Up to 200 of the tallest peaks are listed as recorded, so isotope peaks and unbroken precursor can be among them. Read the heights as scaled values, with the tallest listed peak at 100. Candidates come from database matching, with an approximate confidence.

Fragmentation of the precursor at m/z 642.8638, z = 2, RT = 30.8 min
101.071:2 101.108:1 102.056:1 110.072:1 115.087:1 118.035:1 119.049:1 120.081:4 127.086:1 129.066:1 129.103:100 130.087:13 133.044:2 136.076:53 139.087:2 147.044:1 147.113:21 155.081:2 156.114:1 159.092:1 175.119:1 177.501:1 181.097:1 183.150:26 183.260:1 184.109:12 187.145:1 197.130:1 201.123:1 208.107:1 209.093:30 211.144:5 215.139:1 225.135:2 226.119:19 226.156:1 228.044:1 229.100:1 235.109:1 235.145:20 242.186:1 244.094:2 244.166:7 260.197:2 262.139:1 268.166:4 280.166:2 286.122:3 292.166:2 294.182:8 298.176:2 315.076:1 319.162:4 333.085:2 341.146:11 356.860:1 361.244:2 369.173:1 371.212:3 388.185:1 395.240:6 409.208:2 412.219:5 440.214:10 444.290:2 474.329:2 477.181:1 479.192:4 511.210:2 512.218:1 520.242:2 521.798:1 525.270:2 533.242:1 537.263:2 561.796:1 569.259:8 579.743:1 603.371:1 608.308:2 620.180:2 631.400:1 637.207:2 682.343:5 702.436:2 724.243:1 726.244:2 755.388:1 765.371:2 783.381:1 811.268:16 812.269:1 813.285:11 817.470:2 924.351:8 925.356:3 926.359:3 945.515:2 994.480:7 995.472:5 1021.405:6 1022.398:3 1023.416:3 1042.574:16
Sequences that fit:
  NKPQDVEITLK: 99%
Modifications: none
Molecular formula: C56H97N15O19
Theoretical neutral mass: 1283.7085 Da
Protein: Uncharacterized protein (HMPREF9195_01318, A0AA87NPZ7)
Observed mass: 1283.713 Da
Assigned peaks: 101.07 Imm-Q, 101.11 Imm-K, 102.06 Imm-E, 129.10 y1-H2O, 130.09 y1-NH3, 147.11 y1, 225.14 b2-H2O, 226.12 b2-NH3, 242.19 y2-H2O, 260.20 y2, 361.24 y3, 474.33 y4, 521.80 y9²⁺, 603.37 y5, 682.34 b6, 702.44 y6, 817.47 y7, 945.52 y8, 1042.57 y9

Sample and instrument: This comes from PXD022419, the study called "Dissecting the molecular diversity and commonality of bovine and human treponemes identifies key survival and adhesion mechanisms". Sample conditions: material: cell pellet. Digestion was done with trypsin. The peptides were measured on Q Exactive.